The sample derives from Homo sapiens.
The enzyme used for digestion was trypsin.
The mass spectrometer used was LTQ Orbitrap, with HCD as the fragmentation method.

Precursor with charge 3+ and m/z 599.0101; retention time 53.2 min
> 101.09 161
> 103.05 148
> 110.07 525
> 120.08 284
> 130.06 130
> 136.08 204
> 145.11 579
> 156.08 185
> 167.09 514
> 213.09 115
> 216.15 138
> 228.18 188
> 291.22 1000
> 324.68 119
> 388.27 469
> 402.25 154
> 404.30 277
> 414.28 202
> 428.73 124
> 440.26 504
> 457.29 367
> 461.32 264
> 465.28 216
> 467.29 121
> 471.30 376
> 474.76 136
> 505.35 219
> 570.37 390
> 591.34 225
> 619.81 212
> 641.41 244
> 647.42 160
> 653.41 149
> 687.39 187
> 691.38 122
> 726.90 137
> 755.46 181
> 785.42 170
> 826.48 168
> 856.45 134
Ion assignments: y1 = 156.08 | y3 = 591.34 | y4 = 785.42 | y5 = 856.45 | y5++ = 428.73 | y11++ = 691.38 | y12++ = 726.90 | b3 = 414.28 | b4 = 471.30 | b5 = 570.37 | b6 = 641.41 | b7 = 755.46 | b8 = 826.48 | imm(H) = 110.07 | imm(Y) = 136.08 | cleaved tag = 145.11
Proposed peptide: (itraq4)-VVAGVANALAH(cam)K(itraq4)YH
Match confidence: 75%
Other candidates: something else, probability 25%
Observed mass: 1794.008 Da